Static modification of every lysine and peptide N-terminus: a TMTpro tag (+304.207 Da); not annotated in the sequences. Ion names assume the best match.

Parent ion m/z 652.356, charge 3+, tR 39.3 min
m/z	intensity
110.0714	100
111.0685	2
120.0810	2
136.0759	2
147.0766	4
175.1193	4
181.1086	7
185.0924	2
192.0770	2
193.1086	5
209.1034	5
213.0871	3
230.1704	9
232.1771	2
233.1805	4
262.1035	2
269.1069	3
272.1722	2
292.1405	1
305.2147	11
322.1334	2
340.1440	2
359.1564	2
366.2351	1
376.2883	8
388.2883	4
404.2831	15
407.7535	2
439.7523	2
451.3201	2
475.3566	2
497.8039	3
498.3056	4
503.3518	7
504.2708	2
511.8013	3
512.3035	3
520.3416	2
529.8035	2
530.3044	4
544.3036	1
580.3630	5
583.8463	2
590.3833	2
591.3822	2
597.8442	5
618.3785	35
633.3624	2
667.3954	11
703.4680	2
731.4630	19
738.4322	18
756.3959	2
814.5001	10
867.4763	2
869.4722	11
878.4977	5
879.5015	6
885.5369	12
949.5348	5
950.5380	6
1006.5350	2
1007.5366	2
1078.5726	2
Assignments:
580.36	y2 +KE
667.40	y3 +S
738.43	y4 +A
869.47	y5 +M
1006.54	y6 +H
404.28	b1 +V
503.35	b2 +V
618.38	b3 +D
731.46	b4 +L
878.50	b5 +M(ox)
949.53	b6 +A
814.50	b5-CH4SO
885.54	b6-CH4SO
376.29	a1
475.36	a2
590.38	a3
703.47	a4
181.11	AH-CO internal
209.10	AH internal
269.11	HM internal
340.14	AHM internal
520.34	SK internal
591.38	ASK internal
110.07	immonium H
305.21	whole tag
879.50	b5 isotope
950.54	b6 isotope
1007.54	y6 isotope
Peptide candidates:
  VVDLM(ox)AHMASKE (0.99)
Modifications: oxidation on M5
Chemical formula: C72[13C]14H145N17[15N]4O25S2
Calculated mass: 1954.0513 Da
Explained intensity: 77%
Bonds covered: 10 of 11
Protein match: Glyceraldehyde-3-phosphate dehydrogenase (GAPDH, P04406)
Position in protein: 324-335
Organism: Homo sapiens
Neutral mass: 1954.046 Da

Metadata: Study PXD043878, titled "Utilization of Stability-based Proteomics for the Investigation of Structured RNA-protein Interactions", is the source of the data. Derived from Homo sapiens. Sample conditions: strain: LNCaP; material: nuclear lysate. The protease here was trypsin. Spectra from Orbitrap Exploris 480, fragmentation method HCD.